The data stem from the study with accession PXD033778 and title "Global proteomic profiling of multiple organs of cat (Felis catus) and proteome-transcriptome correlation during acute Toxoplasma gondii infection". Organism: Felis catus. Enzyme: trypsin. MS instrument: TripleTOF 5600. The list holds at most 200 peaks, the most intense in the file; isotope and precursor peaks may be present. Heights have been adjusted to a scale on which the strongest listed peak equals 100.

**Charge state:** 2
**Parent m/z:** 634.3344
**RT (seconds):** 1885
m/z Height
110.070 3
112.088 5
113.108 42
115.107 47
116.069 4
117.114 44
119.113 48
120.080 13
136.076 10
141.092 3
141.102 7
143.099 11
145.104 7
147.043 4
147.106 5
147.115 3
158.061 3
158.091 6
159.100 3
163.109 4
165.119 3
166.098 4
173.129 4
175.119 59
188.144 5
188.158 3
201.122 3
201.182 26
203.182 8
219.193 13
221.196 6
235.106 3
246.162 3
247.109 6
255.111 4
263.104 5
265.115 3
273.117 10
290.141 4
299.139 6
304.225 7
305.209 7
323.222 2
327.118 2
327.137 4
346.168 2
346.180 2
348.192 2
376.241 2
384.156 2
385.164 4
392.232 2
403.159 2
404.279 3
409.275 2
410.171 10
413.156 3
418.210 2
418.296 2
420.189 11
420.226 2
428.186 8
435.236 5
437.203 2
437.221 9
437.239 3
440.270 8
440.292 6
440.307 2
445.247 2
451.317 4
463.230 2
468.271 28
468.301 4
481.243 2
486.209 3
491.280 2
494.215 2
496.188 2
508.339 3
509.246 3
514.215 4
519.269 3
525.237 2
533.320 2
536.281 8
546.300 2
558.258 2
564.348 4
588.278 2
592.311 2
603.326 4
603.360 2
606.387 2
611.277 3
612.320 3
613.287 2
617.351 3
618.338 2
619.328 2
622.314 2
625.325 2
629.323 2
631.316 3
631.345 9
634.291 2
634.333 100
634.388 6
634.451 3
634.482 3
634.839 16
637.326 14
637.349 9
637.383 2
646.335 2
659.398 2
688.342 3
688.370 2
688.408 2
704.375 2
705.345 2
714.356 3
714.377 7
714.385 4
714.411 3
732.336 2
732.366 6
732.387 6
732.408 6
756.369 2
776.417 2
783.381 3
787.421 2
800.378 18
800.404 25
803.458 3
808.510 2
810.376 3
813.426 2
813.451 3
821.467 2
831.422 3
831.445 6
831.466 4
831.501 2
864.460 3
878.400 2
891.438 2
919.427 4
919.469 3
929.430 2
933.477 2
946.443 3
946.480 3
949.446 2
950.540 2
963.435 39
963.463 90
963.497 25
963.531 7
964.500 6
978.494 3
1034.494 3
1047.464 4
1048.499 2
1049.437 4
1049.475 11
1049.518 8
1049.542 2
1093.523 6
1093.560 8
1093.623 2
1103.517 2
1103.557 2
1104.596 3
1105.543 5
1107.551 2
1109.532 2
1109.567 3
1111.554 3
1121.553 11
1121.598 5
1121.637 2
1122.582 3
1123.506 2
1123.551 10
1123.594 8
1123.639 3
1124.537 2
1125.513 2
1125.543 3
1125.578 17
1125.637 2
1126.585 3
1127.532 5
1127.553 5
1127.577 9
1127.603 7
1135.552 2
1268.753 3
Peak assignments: 175.119 = y1+ +R | 290.141 = y2+ +D | 437.221 = y3+ +F | 536.281 = y4+ +V | 637.326 = y5+ +T | 800.404 = y6+ +Y | 468.271 = b1+ +(+304.21)-Y | 631.345 = b2+ +Y | 732.387 = b3+ +T | 831.445 = b4+ +V | 1093.560 = b6+ +FD | 158.091 = y1-NH3+ | 273.117 = y2-NH3+ | 420.189 = y3-NH3+ | 619.328 = y5-H2O+ | 783.381 = y6-NH3+ | 714.377 = b3-H2O+ | 813.451 = b4-H2O+ | 803.458 = a4+ | 625.325 = p-H2O++ | 634.333 = p++ | 348.192 = int. TVF | 112.088 = imm R-NH3 | 136.076 = imm Y | 113.108 = reporter | 115.107 = reporter | 117.114 = reporter | 119.113 = reporter
Best match: (+304.21)-YYTVFDR
Certainty: very strong, 99%
PTMs: an iTRAQ 8-plex tag on the N-terminus; Theoretical neutral mass: 1266.6551 Da; Mass error: -0.7 ppm; Explained intensity: 38%; Cleavages seen: 6 of 6; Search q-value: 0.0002; Neutral mass: 1266.654 Da